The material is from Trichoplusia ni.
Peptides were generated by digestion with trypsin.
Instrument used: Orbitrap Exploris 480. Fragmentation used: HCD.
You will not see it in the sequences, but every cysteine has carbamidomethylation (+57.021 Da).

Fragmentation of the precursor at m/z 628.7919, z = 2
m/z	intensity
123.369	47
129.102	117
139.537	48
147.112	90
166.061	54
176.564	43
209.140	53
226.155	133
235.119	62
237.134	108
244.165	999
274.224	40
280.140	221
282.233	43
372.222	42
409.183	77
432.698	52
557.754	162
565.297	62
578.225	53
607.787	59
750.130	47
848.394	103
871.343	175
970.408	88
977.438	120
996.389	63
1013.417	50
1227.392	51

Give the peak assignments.
ion	m/z
y1 +K	147.112
y2 +P	244.165
y8	848.394
y9 +E	977.438
y10 2+ +H	557.754
b2 +(+43.01)-VH	280.140
b3 +E	409.183
b9	1013.417
y1-H2O	129.102
y2-H2O	226.155

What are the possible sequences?
(+43.01)-VHEADTTTDPK
Probability: 0.90
Runners-up: n/a

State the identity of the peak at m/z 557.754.
Ion y10 2+ is the peak at m/z 557.754: the last 10 residues (HEADTTTDPK), charge 2+.

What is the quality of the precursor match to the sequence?
Error in ppm: +0.9 (calculated m/z 628.7913).